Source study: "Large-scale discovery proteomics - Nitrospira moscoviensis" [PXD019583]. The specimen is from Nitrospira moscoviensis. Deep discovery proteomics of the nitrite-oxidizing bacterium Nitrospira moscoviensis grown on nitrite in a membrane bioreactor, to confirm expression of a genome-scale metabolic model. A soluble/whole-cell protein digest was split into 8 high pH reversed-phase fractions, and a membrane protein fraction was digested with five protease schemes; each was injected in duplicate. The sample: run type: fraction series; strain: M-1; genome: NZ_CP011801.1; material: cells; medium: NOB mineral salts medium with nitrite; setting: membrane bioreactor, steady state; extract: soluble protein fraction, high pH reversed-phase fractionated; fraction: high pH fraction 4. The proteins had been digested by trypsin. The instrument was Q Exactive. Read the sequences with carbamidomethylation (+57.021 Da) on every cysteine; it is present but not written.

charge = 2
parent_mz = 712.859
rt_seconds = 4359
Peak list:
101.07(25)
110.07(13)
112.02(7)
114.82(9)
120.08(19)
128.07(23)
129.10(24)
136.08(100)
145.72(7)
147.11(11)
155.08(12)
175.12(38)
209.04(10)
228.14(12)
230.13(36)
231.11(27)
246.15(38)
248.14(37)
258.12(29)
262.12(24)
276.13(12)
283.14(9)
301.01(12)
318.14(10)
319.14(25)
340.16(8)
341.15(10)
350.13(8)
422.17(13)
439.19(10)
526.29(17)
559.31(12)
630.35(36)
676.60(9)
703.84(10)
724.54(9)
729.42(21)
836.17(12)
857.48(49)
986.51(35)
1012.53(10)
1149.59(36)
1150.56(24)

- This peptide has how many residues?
  Residues: 13.

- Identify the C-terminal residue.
  The residue is arginine (R).

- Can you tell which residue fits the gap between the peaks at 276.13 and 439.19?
  The step is 163.06; tyrosine (Y) has residue mass 163.06 and matches it.

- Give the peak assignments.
  175.12 → y1
246.15 → y2
559.31 → y5
630.35 → y6
729.42 → y7
857.48 → y9
986.51 → y10
1149.59 → y11
276.13 → b2
439.19 → b3
258.12 → b2-18
422.17 → b3-17
101.07 → a1
248.14 → a2
703.84 → prec-18^2
350.13 → int YEG
120.08 → immonium F
136.08 → immonium Y

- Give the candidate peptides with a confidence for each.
  QFYEGAVAALEAR [almost certain]

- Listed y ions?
  y1, y2, y5, y6, y7, y9, y10 and y11.

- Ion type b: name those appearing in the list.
  b2 and b3.

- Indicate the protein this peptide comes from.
  DUF3209 domain-containing protein (NITMOv2_1591, A0A0K2GAP3), residues 56 to 68.